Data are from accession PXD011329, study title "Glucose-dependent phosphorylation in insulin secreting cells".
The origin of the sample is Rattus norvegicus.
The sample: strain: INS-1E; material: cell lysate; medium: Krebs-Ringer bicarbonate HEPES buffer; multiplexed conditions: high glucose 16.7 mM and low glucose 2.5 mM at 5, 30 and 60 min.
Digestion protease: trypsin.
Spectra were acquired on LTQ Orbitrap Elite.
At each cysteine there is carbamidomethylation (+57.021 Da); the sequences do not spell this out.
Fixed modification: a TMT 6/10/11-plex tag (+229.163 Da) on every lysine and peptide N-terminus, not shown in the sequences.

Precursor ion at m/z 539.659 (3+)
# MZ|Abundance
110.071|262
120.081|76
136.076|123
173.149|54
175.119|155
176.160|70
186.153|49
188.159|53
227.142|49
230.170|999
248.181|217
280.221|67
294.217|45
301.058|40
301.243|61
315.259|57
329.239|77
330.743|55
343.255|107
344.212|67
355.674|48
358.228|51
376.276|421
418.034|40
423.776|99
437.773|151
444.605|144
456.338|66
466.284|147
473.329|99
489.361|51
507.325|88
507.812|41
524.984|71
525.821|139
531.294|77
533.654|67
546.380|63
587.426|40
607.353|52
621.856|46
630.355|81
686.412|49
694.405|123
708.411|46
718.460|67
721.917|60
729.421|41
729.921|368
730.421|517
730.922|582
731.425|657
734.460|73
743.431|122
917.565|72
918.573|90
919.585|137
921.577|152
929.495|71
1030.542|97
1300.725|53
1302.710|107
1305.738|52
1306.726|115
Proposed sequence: KTGEGFYK (confident, 99%)
Modified residues: only the fixed ones; Monoisotopic mass: 1615.9542 Da; Precursor neutral mass: 1615.955 Da; Order taken from the database: G3-E4, F6-Y7
Labelled peaks:
y1: 376.276
y3: 686.412
y4: 743.431
y6: 929.495
y7: 1030.542
b1: 587.426
b1 2+: 294.217
b4 2+: 437.773
b5 2+: 466.284
precursor-H2O 3+: 533.654
immonium F: 120.081
immonium Y: 136.076
tag ion: 230.170